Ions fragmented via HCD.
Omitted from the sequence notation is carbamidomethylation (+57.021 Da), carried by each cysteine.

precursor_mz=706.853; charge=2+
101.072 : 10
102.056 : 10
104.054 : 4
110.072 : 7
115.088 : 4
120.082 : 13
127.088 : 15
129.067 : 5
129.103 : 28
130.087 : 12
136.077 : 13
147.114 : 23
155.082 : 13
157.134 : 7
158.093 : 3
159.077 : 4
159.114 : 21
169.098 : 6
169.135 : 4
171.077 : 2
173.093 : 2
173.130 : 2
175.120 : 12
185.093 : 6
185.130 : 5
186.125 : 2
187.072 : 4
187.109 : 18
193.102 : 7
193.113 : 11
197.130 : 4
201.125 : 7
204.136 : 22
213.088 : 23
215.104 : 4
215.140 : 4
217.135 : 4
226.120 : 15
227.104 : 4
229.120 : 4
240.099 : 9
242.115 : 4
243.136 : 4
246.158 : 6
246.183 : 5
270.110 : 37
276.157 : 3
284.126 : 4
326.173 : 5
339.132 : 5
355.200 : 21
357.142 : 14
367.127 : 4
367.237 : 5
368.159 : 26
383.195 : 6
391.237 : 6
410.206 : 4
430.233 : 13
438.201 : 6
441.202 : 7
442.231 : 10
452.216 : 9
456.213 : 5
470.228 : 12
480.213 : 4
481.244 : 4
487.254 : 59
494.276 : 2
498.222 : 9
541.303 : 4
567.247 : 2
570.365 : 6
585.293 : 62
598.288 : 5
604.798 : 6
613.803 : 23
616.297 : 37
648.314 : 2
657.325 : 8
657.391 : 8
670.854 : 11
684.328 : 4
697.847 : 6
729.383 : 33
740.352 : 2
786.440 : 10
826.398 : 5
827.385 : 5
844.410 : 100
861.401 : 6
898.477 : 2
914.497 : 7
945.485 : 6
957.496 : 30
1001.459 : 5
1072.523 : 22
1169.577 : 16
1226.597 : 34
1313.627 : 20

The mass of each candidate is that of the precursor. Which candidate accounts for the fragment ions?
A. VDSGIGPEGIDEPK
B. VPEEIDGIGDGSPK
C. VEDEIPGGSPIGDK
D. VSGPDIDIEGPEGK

Candidate D. How many b and y ions match? 4 for A, 6 for B, 5 for C and 18 for D.

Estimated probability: 99%
Peak labels: {"147.114": "y1", "204.136": "y2", "430.233": "y4", "487.254": "y5", "616.297": "y6", "729.383": "y7", "844.410": "y8", "957.496": "y9", "1072.523": "y10", "1169.577": "y11", "585.293": "y11(2+)", "1226.597": "y12", "613.803": "y12(2+)", "1313.627": "y13", "657.325": "y13(2+)", "187.109": "b2", "456.213": "b5", "684.328": "b7", "129.103": "y1-H2O", "130.087": "y1-NH3", "186.125": "y2-H2O", "470.228": "y5-NH3", "598.288": "y6-H2O", "826.398": "y8-H2O", "827.385": "y8-NH3", "604.798": "y12-H2O(2+)", "648.314": "y13-H2O(2+)", "169.098": "b2-H2O", "226.120": "b3-H2O", "438.201": "b5-H2O", "159.114": "a2", "697.847": "precursor-H2O(2+)", "127.088": "internal GP-CO", "155.082": "internal GP", "159.077": "internal EG-CO", "185.093": "internal PD-CO", "187.072": "internal EG", "201.125": "internal DI-CO", "213.088": "internal PD", "215.140": "internal IE-CO", "227.104": "internal PE", "229.120": "internal DI", "242.115": "internal SGP", "243.136": "internal IE", "270.110": "internal GPD", "284.126": "internal EGP", "326.173": "internal PDI", "357.142": "internal SGPD", "383.195": "internal GPDI", "441.202": "internal PDID", "102.056": "imm. E"}